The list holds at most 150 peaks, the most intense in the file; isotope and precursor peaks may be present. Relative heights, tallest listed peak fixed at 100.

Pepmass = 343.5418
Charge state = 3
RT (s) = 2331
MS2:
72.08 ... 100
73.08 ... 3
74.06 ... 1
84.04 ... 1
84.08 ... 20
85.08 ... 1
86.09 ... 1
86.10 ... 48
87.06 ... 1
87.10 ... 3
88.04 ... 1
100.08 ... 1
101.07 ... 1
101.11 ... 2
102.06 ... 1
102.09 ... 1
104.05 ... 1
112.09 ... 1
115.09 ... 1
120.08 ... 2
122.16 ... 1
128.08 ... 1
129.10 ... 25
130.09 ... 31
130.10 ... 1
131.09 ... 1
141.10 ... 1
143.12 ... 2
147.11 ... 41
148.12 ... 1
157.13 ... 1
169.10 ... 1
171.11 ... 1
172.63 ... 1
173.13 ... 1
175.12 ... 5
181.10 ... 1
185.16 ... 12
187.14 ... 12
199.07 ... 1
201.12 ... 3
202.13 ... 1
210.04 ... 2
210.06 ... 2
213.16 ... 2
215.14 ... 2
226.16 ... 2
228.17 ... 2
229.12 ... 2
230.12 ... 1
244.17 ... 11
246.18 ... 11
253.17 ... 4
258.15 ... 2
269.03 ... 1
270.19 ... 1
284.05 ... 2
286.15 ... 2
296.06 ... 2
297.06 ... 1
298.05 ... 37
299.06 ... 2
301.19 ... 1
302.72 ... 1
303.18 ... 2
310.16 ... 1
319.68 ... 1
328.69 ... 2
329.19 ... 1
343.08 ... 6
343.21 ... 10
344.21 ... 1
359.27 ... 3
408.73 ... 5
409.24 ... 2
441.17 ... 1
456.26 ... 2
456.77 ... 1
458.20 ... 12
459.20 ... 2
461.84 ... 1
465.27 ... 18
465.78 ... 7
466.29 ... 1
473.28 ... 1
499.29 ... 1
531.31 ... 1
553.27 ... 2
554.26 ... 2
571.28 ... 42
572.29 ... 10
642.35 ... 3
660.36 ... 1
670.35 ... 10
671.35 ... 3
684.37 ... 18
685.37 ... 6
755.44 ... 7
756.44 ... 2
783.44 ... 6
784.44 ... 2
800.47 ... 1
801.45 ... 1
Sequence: VIREGDIVK, 99%
PTMs: none
Chemical formula: C45H81N13O14
Calculated mass: 1027.6026 Da
Precursor mass error: +0.9 ppm
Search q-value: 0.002
Source protein: ATP synthase subunit alpha, mitochondrial (atp-1, Q9XXK1)
Protein positions: 109-117
Neutral mass: 1027.604 Da
Order not shown by the fragments: R3-D6
Fragment annotation:
  72.08 immonium V
  86.10 immonium L/I
  147.11 y1
  130.09 y1-NH3
  129.10 y1-H2O
  84.08 immonium K-NH3
  465.27 y8^2
  185.16 a2
  458.20 REGD internal
  246.18 y2
  670.35 b6
  755.44 a7
  465.78 y8^2 M+1
  783.44 b7
  408.73 y7^2
  87.10 immonium L/I M+1
  671.35 b6 M+1
  359.27 y3
  73.08 immonium V M+1
  642.35 a6
  201.12 DI-CO internal
  213.16 b2
  784.44 b7 M+1
  756.44 a7 M+1
  229.12 DI internal
  459.20 REGD internal M+1
  101.11 immonium K
  228.17 y2-H2O
  148.12 y1 M+1
  102.06 immonium E
  130.10 y1-H2O M+1
  270.19 IR internal
  88.04 immonium D
  112.09 immonium R-NH3
  85.08 immonium K-NH3 M+1
  131.09 y1-NH3 M+1
  84.04 immonium E-H2O
  74.06 y1^2

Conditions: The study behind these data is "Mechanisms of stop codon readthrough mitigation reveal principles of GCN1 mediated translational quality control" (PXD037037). Species listed for the study: Caenorhabditis elegans and Homo sapiens. The digestion used trypsin. Spectra from Q Exactive HF, fragmentation method HCD.